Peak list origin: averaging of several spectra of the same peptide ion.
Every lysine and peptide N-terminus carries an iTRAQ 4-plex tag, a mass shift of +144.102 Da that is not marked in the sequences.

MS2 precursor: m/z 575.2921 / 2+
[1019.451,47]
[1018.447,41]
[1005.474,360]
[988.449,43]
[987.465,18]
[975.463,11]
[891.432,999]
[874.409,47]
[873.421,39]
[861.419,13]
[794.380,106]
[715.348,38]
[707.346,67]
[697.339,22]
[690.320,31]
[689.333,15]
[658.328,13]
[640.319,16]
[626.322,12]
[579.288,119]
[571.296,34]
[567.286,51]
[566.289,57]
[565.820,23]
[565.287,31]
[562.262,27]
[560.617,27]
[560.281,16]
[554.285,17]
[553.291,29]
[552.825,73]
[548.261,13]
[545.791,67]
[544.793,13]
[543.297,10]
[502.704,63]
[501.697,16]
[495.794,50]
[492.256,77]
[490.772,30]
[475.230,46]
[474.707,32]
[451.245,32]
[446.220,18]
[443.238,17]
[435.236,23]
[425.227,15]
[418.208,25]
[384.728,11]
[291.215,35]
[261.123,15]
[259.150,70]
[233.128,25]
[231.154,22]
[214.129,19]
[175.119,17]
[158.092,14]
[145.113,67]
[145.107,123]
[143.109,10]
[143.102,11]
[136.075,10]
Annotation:
175.119	y1 +R
435.236	y3 +PY
492.256	y4 +G
579.288	y5 +S
707.346	y6 +Q
794.380	y7 +S
891.432	y8 +P
446.220	y8²⁺
259.150	b1 +N
443.238	b3 +PS
571.296	b4 +Q
658.328	b5 +S
715.348	b6 +G
975.463	b8 +PY
158.092	y1-NH3
418.208	y3-NH3
475.230	y4-NH3
562.262	y5-NH3
689.333	y6-H2O
690.320	y6-NH3
873.421	y8-H2O
874.409	y8-NH3
425.227	b3-H2O
640.319	b5-H2O
697.339	b6-H2O
231.154	a1
543.297	a4
566.289	parent-H2O²⁺
233.128	internal PY-CO
261.123	internal PY
136.075	imm. Y
145.107	whole tag
Sequences that fit:
* NPSQSGPYR (very high, 99%)
Monoisotopic mass: 1148.5696 Da
Matched intensity: 63%
Stretches of unproven order: P7-Y8

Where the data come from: Source organism: Plasmodium falciparum. Fragmentation technique: HCD.